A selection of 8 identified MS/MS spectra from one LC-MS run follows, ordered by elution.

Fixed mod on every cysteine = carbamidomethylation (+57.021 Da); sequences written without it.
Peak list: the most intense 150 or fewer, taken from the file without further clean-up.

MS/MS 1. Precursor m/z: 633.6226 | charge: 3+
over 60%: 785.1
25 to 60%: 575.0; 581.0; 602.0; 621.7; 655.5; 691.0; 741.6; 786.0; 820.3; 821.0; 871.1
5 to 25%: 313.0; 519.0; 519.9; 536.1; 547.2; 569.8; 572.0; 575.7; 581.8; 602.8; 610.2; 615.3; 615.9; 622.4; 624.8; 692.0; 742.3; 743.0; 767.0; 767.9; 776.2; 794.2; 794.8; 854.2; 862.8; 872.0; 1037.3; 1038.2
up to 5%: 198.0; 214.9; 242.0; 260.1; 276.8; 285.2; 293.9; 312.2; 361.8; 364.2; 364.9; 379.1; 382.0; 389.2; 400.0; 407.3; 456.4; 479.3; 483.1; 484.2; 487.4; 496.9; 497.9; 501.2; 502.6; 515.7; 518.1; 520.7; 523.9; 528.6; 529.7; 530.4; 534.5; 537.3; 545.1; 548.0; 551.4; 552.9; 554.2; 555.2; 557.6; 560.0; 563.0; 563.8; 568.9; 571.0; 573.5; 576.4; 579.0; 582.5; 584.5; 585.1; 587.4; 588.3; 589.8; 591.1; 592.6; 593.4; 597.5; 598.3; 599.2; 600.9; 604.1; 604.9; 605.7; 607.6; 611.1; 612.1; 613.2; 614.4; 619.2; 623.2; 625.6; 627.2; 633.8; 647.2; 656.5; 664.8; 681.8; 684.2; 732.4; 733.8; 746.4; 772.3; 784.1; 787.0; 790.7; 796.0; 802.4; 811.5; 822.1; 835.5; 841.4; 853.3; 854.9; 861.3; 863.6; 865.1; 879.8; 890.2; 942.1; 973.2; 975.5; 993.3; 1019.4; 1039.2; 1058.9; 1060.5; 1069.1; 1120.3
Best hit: SATASTAGGHTAERCEHR
Confidence in the match: 99%
Competing matches: none close
Calculated mass: 1897.8449 Da
From protein: Protein hcp1 (hcp1_2, A0A1C0XND2)
Peak assignments: y2 at 312.2, b6 at 519.0, b17+++ at 575.7, y16+++ at 581.0, y9++ at 598.3, y11++ at 655.5, y12++ at 691.0, y13++ at 741.6, y14++ at 785.1, b16++ at 794.2, y15++ at 820.3, b17++ at 862.8, y16++ at 871.1

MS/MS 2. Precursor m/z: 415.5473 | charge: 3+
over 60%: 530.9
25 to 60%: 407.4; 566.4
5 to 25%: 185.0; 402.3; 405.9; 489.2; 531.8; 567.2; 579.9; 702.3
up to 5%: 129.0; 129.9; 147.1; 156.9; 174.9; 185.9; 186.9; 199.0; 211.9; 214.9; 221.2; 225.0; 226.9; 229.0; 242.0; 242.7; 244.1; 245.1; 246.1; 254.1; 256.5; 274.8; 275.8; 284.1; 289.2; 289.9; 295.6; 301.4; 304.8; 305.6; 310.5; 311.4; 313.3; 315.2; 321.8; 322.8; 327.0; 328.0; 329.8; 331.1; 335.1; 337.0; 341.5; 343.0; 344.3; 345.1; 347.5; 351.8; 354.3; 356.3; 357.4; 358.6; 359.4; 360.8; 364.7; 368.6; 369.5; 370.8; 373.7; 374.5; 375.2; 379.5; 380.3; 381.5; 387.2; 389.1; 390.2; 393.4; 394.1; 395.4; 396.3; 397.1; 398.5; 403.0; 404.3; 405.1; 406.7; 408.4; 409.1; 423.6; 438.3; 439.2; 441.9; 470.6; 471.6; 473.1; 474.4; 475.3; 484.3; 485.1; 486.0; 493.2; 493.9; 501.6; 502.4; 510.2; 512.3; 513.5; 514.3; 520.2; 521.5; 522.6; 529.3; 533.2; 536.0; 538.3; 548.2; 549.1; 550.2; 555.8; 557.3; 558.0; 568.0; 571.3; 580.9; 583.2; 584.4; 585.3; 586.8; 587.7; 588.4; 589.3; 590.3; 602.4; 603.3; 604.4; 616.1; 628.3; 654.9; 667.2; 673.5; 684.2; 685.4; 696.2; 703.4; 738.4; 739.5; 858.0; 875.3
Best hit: LAGQHAEYVEK
Confidence in the match: 99%
Competing matches: none close
Calculated mass: 1243.6197 Da
Peak assignments: y1-H2O at 129.0, b2 at 185.0, y7++ at 438.3, b5-H2O at 489.2, y9++ at 530.9, y10++ at 566.4

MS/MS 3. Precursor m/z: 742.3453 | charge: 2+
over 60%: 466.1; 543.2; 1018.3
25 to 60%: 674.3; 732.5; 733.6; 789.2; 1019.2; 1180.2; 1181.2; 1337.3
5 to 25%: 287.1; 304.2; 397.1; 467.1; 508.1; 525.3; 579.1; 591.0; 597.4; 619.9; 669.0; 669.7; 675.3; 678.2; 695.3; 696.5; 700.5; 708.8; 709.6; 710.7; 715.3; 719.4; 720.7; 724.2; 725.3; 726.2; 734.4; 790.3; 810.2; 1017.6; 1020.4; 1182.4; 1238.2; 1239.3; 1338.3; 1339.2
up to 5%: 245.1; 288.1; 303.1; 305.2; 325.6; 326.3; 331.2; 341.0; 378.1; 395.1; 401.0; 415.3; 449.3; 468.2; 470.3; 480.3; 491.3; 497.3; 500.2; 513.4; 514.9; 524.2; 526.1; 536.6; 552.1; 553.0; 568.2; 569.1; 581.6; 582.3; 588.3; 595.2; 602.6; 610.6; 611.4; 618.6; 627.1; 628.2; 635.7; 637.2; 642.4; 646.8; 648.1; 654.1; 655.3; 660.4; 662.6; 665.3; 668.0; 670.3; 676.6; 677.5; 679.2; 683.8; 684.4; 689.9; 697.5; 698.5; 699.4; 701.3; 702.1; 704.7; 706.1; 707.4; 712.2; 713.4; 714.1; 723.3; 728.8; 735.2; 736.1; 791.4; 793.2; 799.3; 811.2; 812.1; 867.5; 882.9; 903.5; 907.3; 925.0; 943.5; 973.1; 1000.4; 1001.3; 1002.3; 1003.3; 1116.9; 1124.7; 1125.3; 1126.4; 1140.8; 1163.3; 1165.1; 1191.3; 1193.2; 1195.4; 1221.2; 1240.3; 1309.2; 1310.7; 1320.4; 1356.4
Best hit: FRPGTDDNDYGVK
Confidence in the match: 99%
Competing matches: none close
Calculated mass: 1482.6739 Da
From protein: Translation initiation factor IF-3 (infC, A0A7X2HMU9)
Peak assignments: b2-NH3 at 287.1, y3 at 303.1, b2 at 304.2, y4 at 466.1, y4 13C at 467.1, b11++ at 619.9, b6 at 674.3, b6 13C at 675.3, y6-NH3 at 678.2, y6-NH3 13C at 679.2, y6 at 695.3, y6 13C at 696.5, precursor-H2O++ at 733.6, b7 at 789.2, b7 13C at 790.3, y7-NH3 at 793.2, y7 at 810.2, y7 13C at 811.2, b9 at 1018.3, b9 13C at 1019.2, y11 at 1180.2, b11 at 1238.2, b11 13C at 1239.3, b12 at 1337.3, b12 13C at 1338.3

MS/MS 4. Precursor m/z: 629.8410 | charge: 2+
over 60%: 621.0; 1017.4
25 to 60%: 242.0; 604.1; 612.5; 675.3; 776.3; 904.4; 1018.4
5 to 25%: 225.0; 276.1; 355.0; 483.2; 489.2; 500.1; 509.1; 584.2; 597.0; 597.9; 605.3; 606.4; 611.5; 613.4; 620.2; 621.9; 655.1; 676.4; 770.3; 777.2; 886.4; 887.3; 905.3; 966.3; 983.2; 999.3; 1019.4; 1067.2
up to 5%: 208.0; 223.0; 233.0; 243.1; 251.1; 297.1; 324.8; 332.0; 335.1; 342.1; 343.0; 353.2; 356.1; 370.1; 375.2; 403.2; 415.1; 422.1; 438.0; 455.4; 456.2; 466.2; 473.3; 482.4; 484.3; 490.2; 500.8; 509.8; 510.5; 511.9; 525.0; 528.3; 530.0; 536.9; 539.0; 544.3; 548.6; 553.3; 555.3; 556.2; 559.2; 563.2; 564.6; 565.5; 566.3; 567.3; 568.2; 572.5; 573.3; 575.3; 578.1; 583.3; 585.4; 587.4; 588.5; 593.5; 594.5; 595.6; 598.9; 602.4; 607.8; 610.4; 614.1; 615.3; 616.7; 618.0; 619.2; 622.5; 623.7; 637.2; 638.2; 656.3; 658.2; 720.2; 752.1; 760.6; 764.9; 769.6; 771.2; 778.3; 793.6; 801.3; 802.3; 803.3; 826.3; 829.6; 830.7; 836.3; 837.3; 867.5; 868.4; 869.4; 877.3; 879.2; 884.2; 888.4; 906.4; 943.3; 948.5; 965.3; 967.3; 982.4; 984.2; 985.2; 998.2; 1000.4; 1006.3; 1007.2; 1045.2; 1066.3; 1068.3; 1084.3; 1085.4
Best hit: LQIQTADNVTR
Confidence in the match: 99%
Competing matches: none close
Calculated mass: 1257.6677 Da
Peak assignments: b2-NH3 at 225.0, b2 at 242.0, y2 at 276.1, b3 at 355.0, b3 13C at 356.1, y3 at 375.2, b4 at 483.2, b4 13C at 484.3, y4 at 489.2, y4 13C at 490.2, y9++ at 509.1, b5-H2O at 566.3, b5 at 584.2, y5 at 604.1, y5 13C at 605.3, precursor-H2O++ at 621.0, b6-H2O at 637.2, b6-NH3 at 638.2, b6 at 655.1, b6 13C at 656.3, y6 at 675.3, y6 13C at 676.4, b7 at 770.3, b7 13C at 771.2, y7 at 776.3, y7 13C at 777.2, y8-H2O at 886.4, y8-NH3 at 887.3, y8-NH3 13C at 888.4, y8 at 904.4, y8 13C at 905.3, b9-NH3 at 966.3, b9-NH3 13C at 967.3, b9 at 983.2, b9 13C at 984.2, y9 at 1017.4, y9 13C at 1018.4, b10 at 1084.3, b10 13C at 1085.4

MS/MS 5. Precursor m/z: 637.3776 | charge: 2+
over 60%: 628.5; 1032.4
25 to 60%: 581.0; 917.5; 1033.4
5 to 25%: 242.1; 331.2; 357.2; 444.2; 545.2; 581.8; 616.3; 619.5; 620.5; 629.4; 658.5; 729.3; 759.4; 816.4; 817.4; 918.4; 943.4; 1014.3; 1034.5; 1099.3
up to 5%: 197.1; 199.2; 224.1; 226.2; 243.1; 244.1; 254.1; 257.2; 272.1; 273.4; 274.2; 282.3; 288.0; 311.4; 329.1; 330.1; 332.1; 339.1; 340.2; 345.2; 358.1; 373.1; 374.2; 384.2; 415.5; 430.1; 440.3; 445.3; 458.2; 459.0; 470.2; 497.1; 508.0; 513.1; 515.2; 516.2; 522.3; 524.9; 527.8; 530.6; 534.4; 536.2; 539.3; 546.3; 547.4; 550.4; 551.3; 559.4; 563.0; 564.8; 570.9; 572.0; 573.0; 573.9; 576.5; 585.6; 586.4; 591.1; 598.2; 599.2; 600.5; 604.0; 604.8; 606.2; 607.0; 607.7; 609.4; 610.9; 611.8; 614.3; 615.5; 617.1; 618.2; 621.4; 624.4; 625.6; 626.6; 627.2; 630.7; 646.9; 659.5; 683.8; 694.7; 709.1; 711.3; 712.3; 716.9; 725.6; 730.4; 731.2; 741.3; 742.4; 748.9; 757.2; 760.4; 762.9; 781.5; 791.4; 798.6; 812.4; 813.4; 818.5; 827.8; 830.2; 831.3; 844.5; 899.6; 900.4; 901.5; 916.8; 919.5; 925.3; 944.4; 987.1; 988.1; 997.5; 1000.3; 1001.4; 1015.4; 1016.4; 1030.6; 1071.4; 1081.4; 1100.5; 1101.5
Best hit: IKDTGTITLGVR
Confidence in the match: 99%
Competing matches: none close
Calculated mass: 1272.7402 Da
Peak assignments: b2 at 242.1, y3 at 331.2, b3-H2O at 339.1, b3 at 357.2, b3 13C at 358.1, y4 at 444.2, y4 13C at 445.3, b4 at 458.2, b4 13C at 459.0, b5 at 515.2, b5 13C at 516.2, y5 at 545.2, y5 13C at 546.3, y11++ at 581.0, b6-H2O at 598.2, b6 at 616.3, b6 13C at 617.1, precursor-H2O++ at 628.5, y6 at 658.5, y6 13C at 659.5, b7-H2O at 711.3, b7 at 729.3, b7 13C at 730.4, y7 at 759.4, y7 13C at 760.4, y8 at 816.4, y8 13C at 817.4, b8 at 830.2, b8 13C at 831.3, y9 at 917.5, y9 13C at 918.4, b9 at 943.4, b9 13C at 944.4, y10 at 1032.4, y10 13C at 1033.4

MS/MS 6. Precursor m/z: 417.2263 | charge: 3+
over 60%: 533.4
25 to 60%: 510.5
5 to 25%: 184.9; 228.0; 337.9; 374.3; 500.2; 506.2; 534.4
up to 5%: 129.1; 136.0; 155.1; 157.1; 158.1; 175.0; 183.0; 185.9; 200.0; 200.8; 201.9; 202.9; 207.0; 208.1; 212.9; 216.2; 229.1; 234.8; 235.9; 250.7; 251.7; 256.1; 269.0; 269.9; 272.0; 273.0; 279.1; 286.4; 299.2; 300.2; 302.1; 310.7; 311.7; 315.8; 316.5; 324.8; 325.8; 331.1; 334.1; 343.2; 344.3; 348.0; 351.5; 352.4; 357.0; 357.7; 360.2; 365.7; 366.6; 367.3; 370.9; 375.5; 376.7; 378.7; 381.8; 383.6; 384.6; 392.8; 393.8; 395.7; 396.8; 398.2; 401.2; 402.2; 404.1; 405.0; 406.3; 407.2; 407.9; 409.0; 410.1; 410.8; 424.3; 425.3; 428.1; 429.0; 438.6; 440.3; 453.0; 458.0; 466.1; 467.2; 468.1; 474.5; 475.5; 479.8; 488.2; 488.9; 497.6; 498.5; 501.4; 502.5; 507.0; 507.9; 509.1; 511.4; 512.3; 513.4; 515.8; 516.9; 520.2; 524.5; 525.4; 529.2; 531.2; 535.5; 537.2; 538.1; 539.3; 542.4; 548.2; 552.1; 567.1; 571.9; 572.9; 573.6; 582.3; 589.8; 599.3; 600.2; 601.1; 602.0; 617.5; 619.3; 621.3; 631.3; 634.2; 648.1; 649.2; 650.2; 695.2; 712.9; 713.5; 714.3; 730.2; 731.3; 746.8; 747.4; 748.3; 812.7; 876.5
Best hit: ALADKTIAGMMK
Confidence in the match: 99%
Competing matches: none close
Calculated mass: 1248.6570 Da
Peak assignments: a2 at 157.1, b2 at 184.9, b8++ at 392.8, y4 at 466.1, y4 13C at 467.2, y9++ at 497.6, y10++ at 533.4, y5 at 537.2, y5 13C at 538.1

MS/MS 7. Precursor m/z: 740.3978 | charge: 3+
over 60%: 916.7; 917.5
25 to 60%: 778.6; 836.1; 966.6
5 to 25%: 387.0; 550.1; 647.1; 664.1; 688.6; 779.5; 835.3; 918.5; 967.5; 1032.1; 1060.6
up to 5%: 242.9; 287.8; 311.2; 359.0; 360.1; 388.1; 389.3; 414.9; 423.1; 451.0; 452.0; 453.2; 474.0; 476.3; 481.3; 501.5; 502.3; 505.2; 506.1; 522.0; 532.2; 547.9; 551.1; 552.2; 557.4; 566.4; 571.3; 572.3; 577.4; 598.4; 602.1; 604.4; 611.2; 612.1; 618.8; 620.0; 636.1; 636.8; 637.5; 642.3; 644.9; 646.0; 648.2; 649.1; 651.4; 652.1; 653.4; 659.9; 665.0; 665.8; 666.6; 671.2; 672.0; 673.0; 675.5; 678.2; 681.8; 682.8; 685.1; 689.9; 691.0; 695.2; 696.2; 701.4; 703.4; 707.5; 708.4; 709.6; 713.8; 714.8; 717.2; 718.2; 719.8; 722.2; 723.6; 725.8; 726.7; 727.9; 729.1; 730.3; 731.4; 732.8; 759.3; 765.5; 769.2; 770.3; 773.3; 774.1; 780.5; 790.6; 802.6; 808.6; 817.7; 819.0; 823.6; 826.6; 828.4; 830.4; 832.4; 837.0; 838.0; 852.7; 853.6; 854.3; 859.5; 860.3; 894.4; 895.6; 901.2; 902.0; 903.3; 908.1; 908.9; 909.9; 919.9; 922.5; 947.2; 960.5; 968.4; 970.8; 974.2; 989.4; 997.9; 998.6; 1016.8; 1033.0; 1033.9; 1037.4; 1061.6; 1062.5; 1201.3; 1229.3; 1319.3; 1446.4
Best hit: VGMVYNPGEANSVVVVTDLKK
Confidence in the match: 99%
Competing matches: none close
Calculated mass: 2218.1668 Da
From protein: ABC transporter substrate-binding protein (R38712_03878, A0ABM9IS47)
Peak assignments: b3 at 287.8, a4 at 359.0, b4 at 387.0, b5 at 550.1, b5 13C at 551.1, y18+++ at 644.9, b6-NH3 at 647.1, b6-NH3 13C at 648.2, b6 at 664.1, b6 13C at 665.0, y19+++ at 688.6, y20+++ at 707.5, y14++ at 730.3, y15++ at 778.6, y16++ at 835.3, y17++ or b18++ at 916.7, y18++ at 966.6, y19++ at 1032.1, y20++ at 1060.6

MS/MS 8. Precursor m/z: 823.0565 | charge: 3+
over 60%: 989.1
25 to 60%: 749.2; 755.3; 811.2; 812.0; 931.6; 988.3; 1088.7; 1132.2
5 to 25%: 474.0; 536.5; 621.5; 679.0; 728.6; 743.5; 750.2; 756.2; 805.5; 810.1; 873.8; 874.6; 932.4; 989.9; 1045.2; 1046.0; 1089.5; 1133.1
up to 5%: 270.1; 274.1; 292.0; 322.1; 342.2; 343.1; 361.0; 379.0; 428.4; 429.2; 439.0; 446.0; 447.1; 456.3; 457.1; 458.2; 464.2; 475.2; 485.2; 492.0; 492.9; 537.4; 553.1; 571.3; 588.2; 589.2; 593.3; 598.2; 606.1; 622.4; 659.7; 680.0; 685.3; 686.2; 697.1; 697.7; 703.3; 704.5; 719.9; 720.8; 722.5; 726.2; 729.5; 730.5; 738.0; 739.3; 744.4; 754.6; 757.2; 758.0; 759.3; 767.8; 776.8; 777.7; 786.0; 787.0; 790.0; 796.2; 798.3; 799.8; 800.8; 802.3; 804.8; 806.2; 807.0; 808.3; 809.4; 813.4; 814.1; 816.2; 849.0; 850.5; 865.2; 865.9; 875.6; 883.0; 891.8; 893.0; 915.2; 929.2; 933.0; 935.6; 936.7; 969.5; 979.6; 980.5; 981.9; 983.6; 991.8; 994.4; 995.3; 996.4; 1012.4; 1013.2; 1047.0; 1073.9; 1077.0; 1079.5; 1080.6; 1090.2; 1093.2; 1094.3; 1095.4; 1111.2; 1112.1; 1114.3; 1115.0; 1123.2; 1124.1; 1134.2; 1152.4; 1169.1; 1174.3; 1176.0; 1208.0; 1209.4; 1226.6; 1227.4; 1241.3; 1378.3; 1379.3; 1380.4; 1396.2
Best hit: GFSSINDQYVDGLRDDSLYFR
Confidence in the match: 99%
Competing matches: none close
Calculated mass: 2466.1452 Da
Peak assignments: y8++ at 536.5, y10++ or y15+++ at 621.5, y11++ at 679.0, y5 at 685.3, b7-H2O at 703.3, y12++ at 728.6, y19-H2O+++ at 749.2, y19+++ at 755.3, y13++ at 810.1, y14++ at 873.8, y15++ at 931.6, y16++ at 988.3, b9-NH3 at 995.3, b9-NH3 13C at 996.4, y17++ at 1045.2, y18++ at 1088.7, y19++ at 1132.2

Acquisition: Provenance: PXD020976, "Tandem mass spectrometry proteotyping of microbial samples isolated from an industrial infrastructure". Cell pellets lysed in LDS buffer with bead-beating, short SDS-PAGE migration, in-gel trypsin digestion, nanoLC C18 gradient, LTQ-Orbitrap XL MS/MS. Peptides were produced with trypsin as the protease. Low-resolution MS/MS; allow 0.5 m/z on fragment masses.